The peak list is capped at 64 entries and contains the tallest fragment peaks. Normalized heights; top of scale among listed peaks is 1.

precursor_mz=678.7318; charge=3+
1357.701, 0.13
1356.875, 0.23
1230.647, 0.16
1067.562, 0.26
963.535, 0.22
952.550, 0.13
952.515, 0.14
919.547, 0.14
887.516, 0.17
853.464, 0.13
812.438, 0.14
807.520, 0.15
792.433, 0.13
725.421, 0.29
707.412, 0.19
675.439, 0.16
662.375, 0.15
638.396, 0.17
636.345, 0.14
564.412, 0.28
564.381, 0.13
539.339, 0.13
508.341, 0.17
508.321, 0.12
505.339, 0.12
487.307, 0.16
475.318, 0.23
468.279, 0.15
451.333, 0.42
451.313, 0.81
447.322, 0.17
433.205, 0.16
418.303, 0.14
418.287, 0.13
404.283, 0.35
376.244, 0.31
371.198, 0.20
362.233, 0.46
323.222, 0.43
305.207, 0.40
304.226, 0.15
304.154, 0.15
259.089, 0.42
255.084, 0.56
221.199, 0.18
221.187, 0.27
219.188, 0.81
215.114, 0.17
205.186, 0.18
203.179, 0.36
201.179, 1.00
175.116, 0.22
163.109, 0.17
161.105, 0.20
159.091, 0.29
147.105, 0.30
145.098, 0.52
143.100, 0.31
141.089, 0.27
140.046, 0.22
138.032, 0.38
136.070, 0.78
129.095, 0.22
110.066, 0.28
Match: (itraq8)-GIYSLNNYLQIK(itraq8) (confident, 99%)
Modified residues: an iTRAQ 8-plex tag on the N-terminus and an iTRAQ 8-plex tag on K12 | Formula: C80[13C]14H152N22[15N]2O25 | Theoretical neutral mass: 2033.1771 Da | Precursor error: -1.7 ppm | Intensity explained: 16% | Source protein: aldehyde dehydrogenase (NAD(+)) (Ahy_B01g054897, A0A445AUI1) | Location: 517-528 | Precursor neutral mass: 2033.174 Da | Order not shown by the fragments: Y3-S4, L5-N6, N7-Q10
What each peak is:
mz,ion
362.233,b1
447.322,a2
451.313,y1
475.318,b2
564.412,y2
675.439,y3-NH3
707.412,b4-H2O
725.421,b4
952.550,b6

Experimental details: Source species: Arachis hypogaea. Recorded for this sample: run type: fraction series; material: shell; extract: high-pH reversed-phase peptide fraction; itraq channels: mixed treatment conditions. Peptides were produced with trypsin as the protease. The measurements were made on TripleTOF 5600.